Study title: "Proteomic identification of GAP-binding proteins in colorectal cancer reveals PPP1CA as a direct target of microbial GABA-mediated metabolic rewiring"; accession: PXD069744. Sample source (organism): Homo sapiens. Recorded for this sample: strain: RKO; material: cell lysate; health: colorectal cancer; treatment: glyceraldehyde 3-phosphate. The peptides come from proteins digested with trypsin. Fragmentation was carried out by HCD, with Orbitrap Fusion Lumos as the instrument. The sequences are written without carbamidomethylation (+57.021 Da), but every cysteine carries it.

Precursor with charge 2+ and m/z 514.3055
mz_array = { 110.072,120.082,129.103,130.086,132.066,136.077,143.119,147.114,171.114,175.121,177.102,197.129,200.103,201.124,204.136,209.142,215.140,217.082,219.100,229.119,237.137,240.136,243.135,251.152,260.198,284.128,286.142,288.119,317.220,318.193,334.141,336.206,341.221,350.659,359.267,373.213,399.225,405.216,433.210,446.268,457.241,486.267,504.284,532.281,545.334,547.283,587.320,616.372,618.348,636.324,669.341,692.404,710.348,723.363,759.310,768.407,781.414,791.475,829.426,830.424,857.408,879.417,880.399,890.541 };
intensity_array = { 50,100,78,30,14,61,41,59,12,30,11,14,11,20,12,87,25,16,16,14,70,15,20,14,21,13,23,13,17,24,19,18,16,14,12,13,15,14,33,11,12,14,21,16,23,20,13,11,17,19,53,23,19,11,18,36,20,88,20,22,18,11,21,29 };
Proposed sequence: HVVFGQ[+0.9840]VIK (prob. 98%)
Mods: deamidation on Q6 | Molecular formula: C49H78N12O12 | Calculated monoisotopic mass: 1026.5862 Da | Error: +9.9 ppm | Share of listed intensity explained: 56% | Source protein: Peptidyl-prolyl cis-trans isomerase D (PPID, Q08752) | Residues: 146-154 | Organism: Homo sapiens | Measured neutral mass: 1026.596 Da | Order taken from the database: G5-Q6
Labelled peaks:
147.114	y1
260.198	y2
359.267	y3
545.334	y5
692.404	y6
791.475	y7
890.541	y8
237.137	b2
336.206	b3
669.341	b6
768.407	b7
129.103	y1-H2O
130.086	y1-NH3
318.193	b3-H2O
209.142	a2
201.124	int. Q[+0.9840]V-CO
229.119	int. Q[+0.9840]V
286.142	int. GQ[+0.9840]V
334.141	int. FGQ[+0.9840]
399.225	int. GQ[+0.9840]VI
433.210	int. VFGQ[+0.9840]
110.072	imm H
120.082	imm F